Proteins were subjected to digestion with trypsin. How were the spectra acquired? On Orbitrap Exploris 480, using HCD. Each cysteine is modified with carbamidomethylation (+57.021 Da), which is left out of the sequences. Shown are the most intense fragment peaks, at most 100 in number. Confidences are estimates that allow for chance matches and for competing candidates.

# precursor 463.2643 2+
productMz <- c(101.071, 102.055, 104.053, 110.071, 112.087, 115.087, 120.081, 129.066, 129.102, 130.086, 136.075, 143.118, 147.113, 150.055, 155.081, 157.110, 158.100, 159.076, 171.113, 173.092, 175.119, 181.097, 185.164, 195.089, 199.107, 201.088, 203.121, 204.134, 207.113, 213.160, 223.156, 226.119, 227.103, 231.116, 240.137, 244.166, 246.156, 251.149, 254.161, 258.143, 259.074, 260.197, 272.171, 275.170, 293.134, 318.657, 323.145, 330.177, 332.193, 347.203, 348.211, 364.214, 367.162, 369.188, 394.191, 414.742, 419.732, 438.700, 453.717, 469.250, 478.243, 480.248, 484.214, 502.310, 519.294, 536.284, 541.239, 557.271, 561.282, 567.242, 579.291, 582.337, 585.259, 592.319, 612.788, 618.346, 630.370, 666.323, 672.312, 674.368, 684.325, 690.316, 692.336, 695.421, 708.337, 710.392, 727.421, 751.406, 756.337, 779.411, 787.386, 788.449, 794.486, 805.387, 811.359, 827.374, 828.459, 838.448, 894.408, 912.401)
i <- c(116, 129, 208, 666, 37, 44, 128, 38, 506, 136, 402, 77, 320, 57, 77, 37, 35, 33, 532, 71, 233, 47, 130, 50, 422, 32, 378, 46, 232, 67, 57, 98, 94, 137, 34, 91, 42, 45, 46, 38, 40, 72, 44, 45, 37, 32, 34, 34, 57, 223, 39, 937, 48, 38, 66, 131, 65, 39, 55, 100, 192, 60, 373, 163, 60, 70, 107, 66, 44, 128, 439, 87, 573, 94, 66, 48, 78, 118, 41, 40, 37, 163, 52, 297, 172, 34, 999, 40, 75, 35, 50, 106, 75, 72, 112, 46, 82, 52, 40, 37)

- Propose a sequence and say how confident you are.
  MVIIHGQK
Confidence: probable, 90%
Alternatives: -

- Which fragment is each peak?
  {"y1": 147.11, "y2": 275.17, "y3": 332.19, "y4": 469.25, "y5": 582.34, "y6": 695.42, "y6++": 348.21, "y7": 794.49, "b2": 231.12, "b7": 779.41, "y1-H2O": 129.10, "y1-NH3": 130.09, "y2-NH3": 258.14, "a2": 203.12, "imm. Q": 101.07, "imm. M": 104.05, "imm. H": 110.07}
Apparently also in the isolation window: RPDDTPETMTAR (3+, m/z 463.89): y1 175.12, y2 246.16, b2 254.16, y3 347.20, b3 369.19, y4 478.24, b4 484.21, y5 579.29, b5 585.26, y6 708.34, y7 805.39, b7 811.36, b8 912.40